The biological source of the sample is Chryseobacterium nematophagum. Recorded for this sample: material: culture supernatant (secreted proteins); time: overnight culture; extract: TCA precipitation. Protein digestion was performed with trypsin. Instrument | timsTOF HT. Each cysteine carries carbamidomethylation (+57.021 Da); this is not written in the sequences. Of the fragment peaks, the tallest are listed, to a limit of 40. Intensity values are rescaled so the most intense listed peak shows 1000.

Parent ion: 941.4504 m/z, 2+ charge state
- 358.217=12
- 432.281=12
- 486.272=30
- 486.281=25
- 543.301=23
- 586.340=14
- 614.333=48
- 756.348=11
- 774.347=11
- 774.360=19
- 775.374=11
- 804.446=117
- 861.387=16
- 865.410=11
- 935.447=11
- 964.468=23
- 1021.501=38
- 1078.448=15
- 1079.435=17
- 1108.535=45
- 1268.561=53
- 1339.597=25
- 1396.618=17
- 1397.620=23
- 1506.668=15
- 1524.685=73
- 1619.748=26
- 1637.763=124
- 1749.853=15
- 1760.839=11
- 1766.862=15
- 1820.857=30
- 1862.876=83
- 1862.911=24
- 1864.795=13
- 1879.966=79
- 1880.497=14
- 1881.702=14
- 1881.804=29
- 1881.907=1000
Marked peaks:
- y4, 432.281
- y8, 804.446
- y9, 964.468
- y10, 1021.501
- y11, 1108.535
- y12, 1268.561
- y13, 1339.597
- y14, 1396.618
- y15, 1524.685
- y16, 1637.763
- b3, 358.217
- b4, 486.272
- b5, 543.301
- b6, 614.333
- b7, 774.360
- b8, 861.387
- b10, 1078.448
- y15-H2O, 1506.668
- y16-H2O, 1619.748
- b7-H2O, 756.348
- a6, 586.340
- y14 M+1, 1397.620
Interpretation: MLLQGACSGCPSSTATLK, high, 99%
Elemental formula: C76H132N22O27S3
Theoretical neutral mass: 1880.8794 Da
Error: +3.6 ppm
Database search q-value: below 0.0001
Protein: NifU family protein (D1631_16100, A0A3M7L5M2)
Protein positions: 252-269
Taxon: Chryseobacterium nematophagum
Observed mass: 1880.886 Da
Residues the ladder does not order: M1-L2, P11-T14, A15-K18